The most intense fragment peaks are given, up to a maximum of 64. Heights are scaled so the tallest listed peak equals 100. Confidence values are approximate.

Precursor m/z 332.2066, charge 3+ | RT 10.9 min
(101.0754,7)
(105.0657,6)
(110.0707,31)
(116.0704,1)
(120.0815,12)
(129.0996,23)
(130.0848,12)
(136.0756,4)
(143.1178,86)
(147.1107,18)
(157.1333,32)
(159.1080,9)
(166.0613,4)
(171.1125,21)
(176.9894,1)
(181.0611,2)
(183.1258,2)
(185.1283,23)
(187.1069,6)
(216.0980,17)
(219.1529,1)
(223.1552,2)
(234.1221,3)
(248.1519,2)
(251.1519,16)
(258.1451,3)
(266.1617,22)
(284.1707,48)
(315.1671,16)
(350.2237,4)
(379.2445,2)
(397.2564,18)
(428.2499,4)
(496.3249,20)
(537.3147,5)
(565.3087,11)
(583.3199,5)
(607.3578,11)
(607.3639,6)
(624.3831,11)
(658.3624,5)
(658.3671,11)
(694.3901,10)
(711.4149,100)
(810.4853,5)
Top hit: LAVSQVIHK (0.99)
Mods: none
Mass error: +0.9 ppm
Matched intensity: 81%
Cleavages seen: 7 of 8
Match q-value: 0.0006
Precursor neutral mass: 993.598 Da
Interpreted peaks: 110.07 (immonium H), 130.08 (y1-NH3), 143.12 (internal AV-CO), 147.11 (y1), 157.13 (a2), 171.11 (internal AV), 185.13 (b2), 187.11 (internal VS), 216.10 (internal SQ), 223.16 (internal IH-CO), 251.15 (internal IH), 258.15 (internal AVS), 266.16 (y2-H2O), 284.17 (y2), 315.17 (internal VSQ), 379.24 (y3-H2O), 397.26 (y3), 428.25 (internal SQVI), 496.32 (y4), 607.36 (y5-NH3), 624.38 (y5), 694.39 (y6-NH3), 711.41 (y6), 810.49 (y7)

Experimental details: Digestion of the proteins employed trypsin.